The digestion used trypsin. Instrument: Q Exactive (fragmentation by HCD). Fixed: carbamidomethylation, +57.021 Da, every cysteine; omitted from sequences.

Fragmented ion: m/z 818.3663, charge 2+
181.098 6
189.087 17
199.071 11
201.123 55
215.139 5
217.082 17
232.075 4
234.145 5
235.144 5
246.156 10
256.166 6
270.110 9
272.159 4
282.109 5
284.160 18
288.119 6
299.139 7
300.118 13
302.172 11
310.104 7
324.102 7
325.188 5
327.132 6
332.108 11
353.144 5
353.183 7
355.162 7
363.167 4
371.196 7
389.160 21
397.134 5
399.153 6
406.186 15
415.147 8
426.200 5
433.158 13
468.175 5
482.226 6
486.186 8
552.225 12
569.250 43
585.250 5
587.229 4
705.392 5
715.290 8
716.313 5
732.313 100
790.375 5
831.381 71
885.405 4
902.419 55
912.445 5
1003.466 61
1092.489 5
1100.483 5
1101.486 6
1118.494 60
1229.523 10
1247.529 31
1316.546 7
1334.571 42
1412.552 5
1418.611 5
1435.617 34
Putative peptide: SLTSEDTAVYYCAR
Chance of being right: 0.90
Lower-ranked matches: -
Mods: only the fixed ones | Share of listed intensity explained: 84% | Order not shown by the fragments: S1-L2, A13-R14
Peaks accounted for:
181.098 6 ?
189.087 17 int. TS
199.071 11 int. SE-H2O
201.123 55 b2
215.139 5 int. LT
217.082 17 int. SE
232.075 4 int. CA
234.145 5 ?
235.144 5 ?
246.156 10 y2
256.166 6 ?
270.110 9 int. DTA-H2O
272.159 4 int. TAV
282.109 5 ?
284.160 18 b3-H2O
288.119 6 int. DTA
299.139 7 int. YY-CO
300.118 13 ?
302.172 11 b3
310.104 7 ?
324.102 7 int. YC
325.188 5 ?
327.132 6 int. YY
332.108 11 int. SED
353.144 5 ?
353.183 7 ?
355.162 7 ?
363.167 4 ?
371.196 7 b4-H2O
389.160 21 y3-NH3
397.134 5 ?
399.153 6 ?
406.186 15 y3
415.147 8 ?
426.200 5 int. VYY
433.158 13 int. TSED
468.175 5 ?
482.226 6 ?
486.186 8 ?
552.225 12 y4-NH3
569.250 43 y4
585.250 5 ?
587.229 4 ?
705.392 5 ?
715.290 8 y5-NH3
716.313 5 b7-H2O
732.313 100 y5
790.375 5 ?
831.381 71 y6
885.405 4 ?
902.419 55 y7
912.445 5 ?
1003.466 61 y8
1092.489 5 ?
1100.483 5 y9-H2O
1101.486 6 y9-H2O iso1
1118.494 60 y9
1229.523 10 y10-H2O
1247.529 31 y10
1316.546 7 y11-H2O
1334.571 42 y11
1412.552 5 ?
1418.611 5 ?
1435.617 34 y12